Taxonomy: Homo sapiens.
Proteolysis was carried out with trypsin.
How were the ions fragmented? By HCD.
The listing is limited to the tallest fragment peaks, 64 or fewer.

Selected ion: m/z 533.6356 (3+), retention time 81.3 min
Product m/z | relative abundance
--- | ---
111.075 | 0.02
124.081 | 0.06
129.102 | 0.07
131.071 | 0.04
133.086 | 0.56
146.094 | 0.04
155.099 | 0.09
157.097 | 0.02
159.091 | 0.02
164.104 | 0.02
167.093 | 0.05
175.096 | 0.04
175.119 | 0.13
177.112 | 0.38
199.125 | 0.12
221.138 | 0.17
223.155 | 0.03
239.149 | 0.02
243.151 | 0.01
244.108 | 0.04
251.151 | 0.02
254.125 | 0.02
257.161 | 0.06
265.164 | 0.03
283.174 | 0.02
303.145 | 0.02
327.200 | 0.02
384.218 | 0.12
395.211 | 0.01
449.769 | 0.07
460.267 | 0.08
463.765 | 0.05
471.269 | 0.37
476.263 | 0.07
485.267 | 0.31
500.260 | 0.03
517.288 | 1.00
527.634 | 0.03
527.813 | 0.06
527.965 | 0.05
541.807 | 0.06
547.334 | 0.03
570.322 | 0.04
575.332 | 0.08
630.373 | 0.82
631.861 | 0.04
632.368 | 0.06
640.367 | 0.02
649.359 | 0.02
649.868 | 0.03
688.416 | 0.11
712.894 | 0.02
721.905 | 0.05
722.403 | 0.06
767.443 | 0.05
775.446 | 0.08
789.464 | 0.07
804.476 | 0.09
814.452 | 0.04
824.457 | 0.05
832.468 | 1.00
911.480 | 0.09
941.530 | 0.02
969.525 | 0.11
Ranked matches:
#1 [+43.0058]-LYRVISGHLGWVR: near certain, 99%
Modifications: carbamylation on the N-terminus
Calculated mass: 1597.8841 Da
Precursor mass error: +0.5 ppm
Protein match: Pleiotropic regulator 1 (PLRG1, O43660)
Protein positions: 196-208
Species: Homo sapiens
Neutral mass: 1597.885 Da
Assigned peaks: 129.102 a1+, 157.097 b1+, 159.091 imm W, 175.119 y1+, 223.155 internal HL-CO, 244.108 internal GW, 251.151 internal HL, 257.161 y2-NH3+, 384.218 y6++, 460.267 y3+, 476.263 b3+, 485.267 b8++, 500.260 y4-NH3+, 517.288 y4+, 527.634 precursor-H2O+++, 527.965 precursor-NH3+++, 541.807 b9++, 547.334 a4+, 570.322 b10++, 575.332 b4+, 630.373 y5+, 631.861 y11-NH3++, 640.367 y11++, 688.416 b5+, 712.894 b12++, 721.905 y12++, 722.403 y12++ iso1, 775.446 b6+, 804.476 a7+, 814.452 b7-H2O+, 824.457 y7+, 832.468 b7+, 911.480 y8+, 941.530 a8+, 969.525 b8+